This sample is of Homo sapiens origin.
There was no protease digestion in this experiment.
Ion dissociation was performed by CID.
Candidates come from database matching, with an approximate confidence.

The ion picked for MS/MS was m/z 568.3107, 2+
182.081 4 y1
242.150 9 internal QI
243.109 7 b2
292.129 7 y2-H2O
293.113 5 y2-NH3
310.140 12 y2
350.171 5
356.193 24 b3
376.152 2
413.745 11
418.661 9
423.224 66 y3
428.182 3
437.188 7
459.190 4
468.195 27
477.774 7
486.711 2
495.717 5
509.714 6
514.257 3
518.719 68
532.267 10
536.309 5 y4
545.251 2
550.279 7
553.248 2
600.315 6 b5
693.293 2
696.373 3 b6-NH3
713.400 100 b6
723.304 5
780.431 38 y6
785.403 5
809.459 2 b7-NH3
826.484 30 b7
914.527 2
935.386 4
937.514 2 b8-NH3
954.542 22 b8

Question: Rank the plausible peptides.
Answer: {"NQIPFIIQY": "99%"}

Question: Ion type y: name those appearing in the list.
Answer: y1, y2, y3, y4 and y6.

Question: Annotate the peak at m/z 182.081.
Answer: That's y1 at m/z 182.081, in other words the last residue (Y), charge 1+.

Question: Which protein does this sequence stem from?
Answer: Interferon-induced GTP-binding protein Mx2 (MX2, P20592), residues 643 to 651.

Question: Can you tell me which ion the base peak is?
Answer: The peak at m/z 713.400 belongs to b6, i.e. the first 6 residues (NQIPFI), charge 1+.